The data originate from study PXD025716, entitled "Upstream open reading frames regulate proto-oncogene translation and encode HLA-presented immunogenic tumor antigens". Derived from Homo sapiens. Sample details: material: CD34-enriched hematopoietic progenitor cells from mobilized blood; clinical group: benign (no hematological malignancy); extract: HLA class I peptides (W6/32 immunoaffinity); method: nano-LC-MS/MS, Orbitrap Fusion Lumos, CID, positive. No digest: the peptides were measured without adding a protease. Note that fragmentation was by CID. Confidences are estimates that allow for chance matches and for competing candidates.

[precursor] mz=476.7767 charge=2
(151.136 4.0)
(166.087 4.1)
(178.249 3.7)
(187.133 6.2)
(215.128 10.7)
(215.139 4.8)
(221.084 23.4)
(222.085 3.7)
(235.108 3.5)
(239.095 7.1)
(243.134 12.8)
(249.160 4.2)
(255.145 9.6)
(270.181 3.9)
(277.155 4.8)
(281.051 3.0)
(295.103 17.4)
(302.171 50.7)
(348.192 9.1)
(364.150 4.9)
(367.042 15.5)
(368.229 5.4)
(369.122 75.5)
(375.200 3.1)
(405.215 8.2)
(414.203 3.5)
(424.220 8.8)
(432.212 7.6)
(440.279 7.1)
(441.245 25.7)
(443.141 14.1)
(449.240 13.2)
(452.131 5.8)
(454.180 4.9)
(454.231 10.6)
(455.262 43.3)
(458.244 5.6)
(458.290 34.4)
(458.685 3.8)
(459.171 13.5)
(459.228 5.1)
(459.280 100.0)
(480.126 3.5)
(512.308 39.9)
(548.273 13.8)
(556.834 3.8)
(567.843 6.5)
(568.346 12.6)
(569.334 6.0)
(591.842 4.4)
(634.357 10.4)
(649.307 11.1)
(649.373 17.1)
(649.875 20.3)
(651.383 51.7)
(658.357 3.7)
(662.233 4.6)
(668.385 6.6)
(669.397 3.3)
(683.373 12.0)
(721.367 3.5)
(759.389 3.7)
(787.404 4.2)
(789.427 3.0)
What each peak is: {"y3 +PSV": 302.171, "y5 +PL": 512.308, "y7 +GN": 683.373, "b3 +GLV": 270.181, "b5 +GN": 441.245, "b7 +PL": 651.383, "b5-NH3": 424.220, "b7-NH3": 634.357}
Suggested sequence: GLVGNPLPSV
Match probability: 90%
Calculated mass: 951.5389 Da | Protein: HEAT repeat-containing protein 1 (HEATR1, Q9H583) | Residues: 1606-1615 | Organism: Homo sapiens | Neutral mass: 951.539 Da | Stretches of unproven order: G1-V3, G4-N5, P6-L7, P8-V10